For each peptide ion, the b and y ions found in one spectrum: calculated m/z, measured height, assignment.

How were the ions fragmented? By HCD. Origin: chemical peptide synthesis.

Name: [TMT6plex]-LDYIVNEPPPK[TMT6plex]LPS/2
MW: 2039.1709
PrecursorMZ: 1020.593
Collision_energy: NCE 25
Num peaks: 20
343.254 60 b1
458.281 220 b2
482.805 20 y7++
621.345 90 b3
734.429 190 b4
770.497 50 y5
833.497 200 b5
863.003 250 b11++
867.550 100 y6
919.545 999 b12++
947.540 110 b6
964.603 919 y7
968.071 40 b13++
1076.583 709 b7
1093.646 60 y8
1173.635 40 b8
1207.688 80 y9
1306.757 60 y10
1419.841 20 y11
1582.904 20 y12

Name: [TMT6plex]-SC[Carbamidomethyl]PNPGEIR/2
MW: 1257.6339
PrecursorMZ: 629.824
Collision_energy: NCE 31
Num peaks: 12
175.119 310 y1
288.203 919 y2
317.202 150 b1
477.233 310 b2
571.320 110 y5
685.363 30 y6
688.329 450 b4
782.416 340 y7
842.403 100 b6
942.446 170 y8
971.445 999 b7
1084.529 190 b8

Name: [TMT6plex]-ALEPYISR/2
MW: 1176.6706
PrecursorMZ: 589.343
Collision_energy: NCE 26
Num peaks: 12
175.119 380 y1
262.151 50 y2
301.207 230 b1
414.291 160 b2
543.334 999 b3
635.351 969 y5
640.387 50 b4
764.394 120 y6
803.450 380 b5
877.478 210 y7
916.534 290 b6
1003.566 220 b7

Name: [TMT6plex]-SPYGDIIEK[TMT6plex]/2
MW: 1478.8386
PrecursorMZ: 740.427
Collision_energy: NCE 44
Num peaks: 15
317.202 989 b1
366.247 40 y4++
376.276 739 y1
414.255 50 b2
505.318 569 y2
577.318 70 b3
618.402 410 y3
634.340 70 b4
731.486 340 y4
749.367 999 b5
846.513 50 y5
862.451 170 b6
903.535 150 y6
975.535 110 b7
1163.651 160 y8

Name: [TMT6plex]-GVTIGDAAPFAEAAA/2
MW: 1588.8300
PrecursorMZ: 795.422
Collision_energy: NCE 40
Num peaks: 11
161.092 40 y2
232.129 10 y3
287.192 50 b1
386.260 140 b2
487.308 240 b3
600.392 180 b4
657.413 60 b5
772.440 809 b6
843.477 649 b7
914.514 999 b8
1158.636 20 b10

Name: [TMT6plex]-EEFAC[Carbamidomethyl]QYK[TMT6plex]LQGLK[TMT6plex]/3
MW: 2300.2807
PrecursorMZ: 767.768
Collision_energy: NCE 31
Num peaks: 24
359.213 400 b1
376.276 500 y1
488.255 400 b2
489.360 100 y2
546.381 599 y3
572.895 200 y6++
635.324 200 b3
654.426 300 y7++
674.440 599 y4
706.361 200 b4
718.456 200 y8++
757.889 999 b8++
787.524 500 y5
798.471 300 y9++
814.431 699 b9++
833.989 300 y10++
866.392 100 b5
878.461 699 b10++
906.971 300 b11++
907.524 599 y11++
963.513 400 b12++
972.045 500 y12++
994.450 200 b6
1157.513 100 b7

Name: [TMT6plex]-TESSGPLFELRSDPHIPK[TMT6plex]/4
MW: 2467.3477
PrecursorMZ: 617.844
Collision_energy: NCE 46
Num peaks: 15
237.168 40 y2++
331.218 60 b1
376.276 310 y1
460.260 80 b2
473.328 999 y2
547.292 50 b3
586.413 60 y3
634.325 50 b4
691.346 190 b5
723.893 20 b11++
767.409 10 b12++
824.923 170 b13++
901.483 60 b7
1048.551 10 b8
1177.594 20 b9

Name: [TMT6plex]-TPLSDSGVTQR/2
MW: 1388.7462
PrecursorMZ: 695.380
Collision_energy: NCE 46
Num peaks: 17
175.119 849 y1
303.178 160 y2
331.218 719 b1
404.225 130 y3
428.271 20 b2
503.294 40 y4
541.355 210 b3
560.315 110 y5
647.347 999 y6
743.414 260 b5
762.374 70 y7
830.446 100 b6
849.406 130 y8
887.467 240 b7
962.490 80 y9
986.536 20 b8
1059.543 220 y10

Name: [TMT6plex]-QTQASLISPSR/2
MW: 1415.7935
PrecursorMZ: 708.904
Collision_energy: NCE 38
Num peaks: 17
175.119 692 y1
358.229 999 b1
359.204 384 y3
446.236 384 y4
459.276 307 b2
559.320 230 y5
587.335 461 b3
658.372 384 b4
672.404 154 y6
745.404 845 b5
759.436 307 y7
830.473 461 y8
858.488 922 b6
958.532 307 y9
971.572 538 b7
1058.604 307 b8
1059.579 768 y10

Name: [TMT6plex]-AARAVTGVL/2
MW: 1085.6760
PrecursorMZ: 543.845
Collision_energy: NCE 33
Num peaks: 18
132.102 150 y1
231.170 110 y2
288.192 20 y3
300.195 60 b4++
301.207 60 b1
349.729 100 b5++
372.244 20 b2
389.239 30 y4
400.253 110 b6++
428.764 350 b7++
478.298 999 b8++
528.346 30 b3
698.451 20 b5
715.446 10 y7
786.483 50 y8
799.499 20 b6
856.520 60 b7
955.589 50 b8

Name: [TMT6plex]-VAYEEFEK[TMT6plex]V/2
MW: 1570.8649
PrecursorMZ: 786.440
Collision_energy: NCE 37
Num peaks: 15
329.239 999 b1
400.276 739 b2
475.344 509 y2
563.339 310 b3
604.387 250 y3
692.382 400 b4
727.900 260 b8++
751.455 340 y4
821.424 460 b5
880.498 230 y5
968.493 210 b6
1009.540 220 y6
1097.535 300 b7
1172.604 230 y7
1243.641 490 y8

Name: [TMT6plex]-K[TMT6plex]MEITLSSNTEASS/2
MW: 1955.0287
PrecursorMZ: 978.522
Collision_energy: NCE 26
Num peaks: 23
193.082 20 y2
264.119 10 y3
393.162 20 y4
494.209 20 y5
587.428 40 b1
608.252 10 y6
631.383 130 b7++
674.899 70 b8++
695.284 20 y7
718.469 20 b2
731.921 250 b9++
782.444 360 b10++
846.966 999 b11++
882.484 869 b12++
895.400 10 y9
926.000 430 b13++
960.595 90 b4
1061.643 60 b5
1174.727 100 b6
1261.759 60 b7
1348.791 20 b8
1462.834 30 b9
1563.882 10 b10